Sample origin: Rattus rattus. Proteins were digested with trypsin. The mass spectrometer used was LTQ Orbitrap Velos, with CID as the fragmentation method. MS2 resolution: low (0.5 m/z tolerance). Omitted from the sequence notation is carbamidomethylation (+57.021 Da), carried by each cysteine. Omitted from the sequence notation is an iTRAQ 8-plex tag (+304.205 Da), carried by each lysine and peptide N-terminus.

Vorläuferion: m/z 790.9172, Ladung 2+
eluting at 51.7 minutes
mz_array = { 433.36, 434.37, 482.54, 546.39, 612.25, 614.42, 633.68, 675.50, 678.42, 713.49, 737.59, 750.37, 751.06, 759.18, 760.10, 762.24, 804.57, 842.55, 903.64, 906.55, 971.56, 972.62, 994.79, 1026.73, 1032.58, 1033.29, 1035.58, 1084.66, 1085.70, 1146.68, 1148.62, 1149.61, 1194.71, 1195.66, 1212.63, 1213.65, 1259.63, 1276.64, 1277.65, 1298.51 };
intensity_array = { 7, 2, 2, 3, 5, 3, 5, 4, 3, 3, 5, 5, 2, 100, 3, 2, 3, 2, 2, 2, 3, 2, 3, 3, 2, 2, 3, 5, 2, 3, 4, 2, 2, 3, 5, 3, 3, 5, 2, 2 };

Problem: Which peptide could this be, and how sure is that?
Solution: QIEEVNELM[Oxidation]R
Estimated confidence: 99%

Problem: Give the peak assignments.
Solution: b1 433.36 | y9 1148.62 | b3 675.50 | y8 1035.58 | b7 1146.68 | y5 678.42 | b8 1259.63 | b4 804.57 | b5 903.64 | y9 M+1 1149.61 | b1 M+1 434.37

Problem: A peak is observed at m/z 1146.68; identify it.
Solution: The peak at m/z 1146.68 belongs to b7, i.e. the first 7 residues (QIEEVNE), charge 1+.